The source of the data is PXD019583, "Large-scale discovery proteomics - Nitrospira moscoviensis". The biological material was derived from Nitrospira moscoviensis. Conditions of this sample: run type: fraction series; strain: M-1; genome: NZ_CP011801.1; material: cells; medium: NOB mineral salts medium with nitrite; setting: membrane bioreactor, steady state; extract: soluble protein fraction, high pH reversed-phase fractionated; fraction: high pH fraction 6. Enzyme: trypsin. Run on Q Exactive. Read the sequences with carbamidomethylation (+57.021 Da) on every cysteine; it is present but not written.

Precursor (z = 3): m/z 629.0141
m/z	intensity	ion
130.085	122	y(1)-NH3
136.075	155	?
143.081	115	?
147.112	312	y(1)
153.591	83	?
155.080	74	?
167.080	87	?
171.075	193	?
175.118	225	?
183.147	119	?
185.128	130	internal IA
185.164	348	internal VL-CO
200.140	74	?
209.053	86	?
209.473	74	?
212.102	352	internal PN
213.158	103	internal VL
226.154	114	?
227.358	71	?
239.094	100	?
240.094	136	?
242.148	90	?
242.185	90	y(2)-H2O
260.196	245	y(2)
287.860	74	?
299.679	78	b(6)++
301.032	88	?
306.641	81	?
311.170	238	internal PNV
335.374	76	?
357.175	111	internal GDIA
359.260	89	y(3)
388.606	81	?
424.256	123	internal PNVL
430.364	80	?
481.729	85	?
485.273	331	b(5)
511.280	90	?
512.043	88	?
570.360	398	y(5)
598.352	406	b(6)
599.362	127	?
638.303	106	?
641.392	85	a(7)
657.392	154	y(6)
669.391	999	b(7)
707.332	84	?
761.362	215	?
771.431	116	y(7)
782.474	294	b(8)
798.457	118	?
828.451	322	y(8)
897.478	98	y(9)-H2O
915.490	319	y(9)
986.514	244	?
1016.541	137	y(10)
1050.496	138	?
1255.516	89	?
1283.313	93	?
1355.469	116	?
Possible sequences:
#1 KGDIAIAISTSGNSPNVLK (prob. 0.99)
Chemical formula: C81H141N23O28; Bonds covered: 13 of 18; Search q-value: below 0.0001; Protein match: Phosphoheptose isomerase (gmhA, A0A0K2GJ66); Residues whose order the peaks leave open: K1-A5, P15-N16